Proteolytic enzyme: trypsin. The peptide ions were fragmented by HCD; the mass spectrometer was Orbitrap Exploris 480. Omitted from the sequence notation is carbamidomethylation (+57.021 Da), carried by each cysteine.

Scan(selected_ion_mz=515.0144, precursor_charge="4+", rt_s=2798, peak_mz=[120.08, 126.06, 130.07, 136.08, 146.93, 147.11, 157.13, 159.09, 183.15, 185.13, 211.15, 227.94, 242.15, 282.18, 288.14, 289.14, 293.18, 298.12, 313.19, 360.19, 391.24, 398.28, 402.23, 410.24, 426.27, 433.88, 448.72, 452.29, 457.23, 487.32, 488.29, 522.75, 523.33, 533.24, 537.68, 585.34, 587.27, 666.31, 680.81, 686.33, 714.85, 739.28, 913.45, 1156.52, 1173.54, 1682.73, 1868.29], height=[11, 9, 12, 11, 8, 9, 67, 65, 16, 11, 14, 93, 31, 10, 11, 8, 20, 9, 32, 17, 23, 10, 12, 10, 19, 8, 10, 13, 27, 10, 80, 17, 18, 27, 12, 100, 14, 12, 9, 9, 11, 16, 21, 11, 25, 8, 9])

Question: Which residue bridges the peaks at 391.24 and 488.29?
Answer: It works out to 97.05, which fits proline (P) (residue mass 97.05).

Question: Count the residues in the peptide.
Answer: 17 amino acid residues.

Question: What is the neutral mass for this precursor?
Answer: The neutral mass is 2056.028 Da, from (m/z − 1.00728) × 4.

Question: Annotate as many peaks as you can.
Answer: 120.08: immonium F | 147.11: y1 | 159.09: immonium W | 183.15: int LP-CO | 211.15: int LP | 293.18: y5^2 | 391.24: y3 | 448.72: b8-NH3^2 | 457.23: b8^2 | 488.29: y4 | 522.75: b9^2 | 585.34: y5 | 587.27: b10^2 | 686.33: b6 | 913.45: b8 | 1156.52: b10-NH3 | 1173.54: b10

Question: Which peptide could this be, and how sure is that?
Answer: KAHFSDVQMEWLPPPFK
Confidence: 99%
Alternative assignments: none close

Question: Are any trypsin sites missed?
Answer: The count is 1, after K1.

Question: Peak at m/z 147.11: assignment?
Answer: Ion y1 is the peak at m/z 147.11: the last residue (K), charge 1+.

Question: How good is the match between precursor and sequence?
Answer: A theoretical m/z of 515.0133 puts the error at +2.2 ppm.

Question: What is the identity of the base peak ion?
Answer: The peak at m/z 585.34 comes from y5, that is, the last 5 residues (PPPFK), charge 1+.